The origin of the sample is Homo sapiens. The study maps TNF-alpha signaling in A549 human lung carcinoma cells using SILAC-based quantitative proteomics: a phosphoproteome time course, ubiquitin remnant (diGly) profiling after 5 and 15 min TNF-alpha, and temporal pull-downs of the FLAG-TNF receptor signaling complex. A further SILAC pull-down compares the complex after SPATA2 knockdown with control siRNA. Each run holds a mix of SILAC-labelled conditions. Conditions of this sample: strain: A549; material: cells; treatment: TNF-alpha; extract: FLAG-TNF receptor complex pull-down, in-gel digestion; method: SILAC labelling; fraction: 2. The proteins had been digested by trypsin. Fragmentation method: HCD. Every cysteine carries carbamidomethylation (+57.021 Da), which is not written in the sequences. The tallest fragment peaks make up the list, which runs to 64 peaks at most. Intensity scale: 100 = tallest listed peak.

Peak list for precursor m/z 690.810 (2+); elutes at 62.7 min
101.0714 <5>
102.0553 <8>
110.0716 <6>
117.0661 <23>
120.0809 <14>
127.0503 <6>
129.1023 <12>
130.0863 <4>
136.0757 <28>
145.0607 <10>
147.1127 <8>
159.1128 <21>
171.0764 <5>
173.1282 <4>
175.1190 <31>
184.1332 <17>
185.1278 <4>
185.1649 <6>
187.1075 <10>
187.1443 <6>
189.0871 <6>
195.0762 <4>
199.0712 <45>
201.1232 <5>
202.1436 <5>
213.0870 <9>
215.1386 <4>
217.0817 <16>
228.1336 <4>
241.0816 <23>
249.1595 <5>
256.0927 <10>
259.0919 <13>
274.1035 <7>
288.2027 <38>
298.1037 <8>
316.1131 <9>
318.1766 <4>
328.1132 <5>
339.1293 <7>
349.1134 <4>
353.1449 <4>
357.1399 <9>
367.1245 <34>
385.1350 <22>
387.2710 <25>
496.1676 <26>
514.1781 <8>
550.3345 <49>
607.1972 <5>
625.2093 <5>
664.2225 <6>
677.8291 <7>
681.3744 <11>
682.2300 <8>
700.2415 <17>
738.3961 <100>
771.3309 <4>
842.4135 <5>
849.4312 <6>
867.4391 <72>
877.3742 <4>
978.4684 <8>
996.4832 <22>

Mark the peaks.
y6 (738.3961) | y7 (867.4391) | y4 (550.3345) | SE-18 internal (199.0712) | y2 (288.2027) | b4-18 (367.1245) | y1 (175.1190) | immonium Y (136.0757) | b5-18 (496.1676) | y3 (387.2710) | GS-28 internal (117.0661) | b2 (241.0816) | b4 (385.1350) | y8 (996.4832) | b7 (700.2415) | SE internal (217.0817) | EE internal (259.0919) | y5 (681.3744) | GS internal (145.0607) | EGS-18 internal (256.0927) | a4 (357.1399) | EEG internal (316.1131) | a2 (213.0870) | immonium E (102.0553) | b5 (514.1781) | y8-18 (978.4684) | b3 (298.1037) | b7-18 (682.2300) | EGS internal (274.1035) | y7-18 (849.4312) | GS-18 internal (127.0503) | SE-28 internal (189.0871) | immonium Q (101.0714) | b6-18 (625.2093)

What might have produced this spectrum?
[Gln->pyro-Glu]-QEGSEEGMYVLR - confident, 99%

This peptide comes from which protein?
Tyrosine-protein kinase JAK1 (JAK1, P23458), residues 455 to 466.

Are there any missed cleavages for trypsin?
No missed sites.

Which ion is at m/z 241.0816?
At m/z 241.0816: b2, corresponding to the first 2 residues (QE), charge 1+.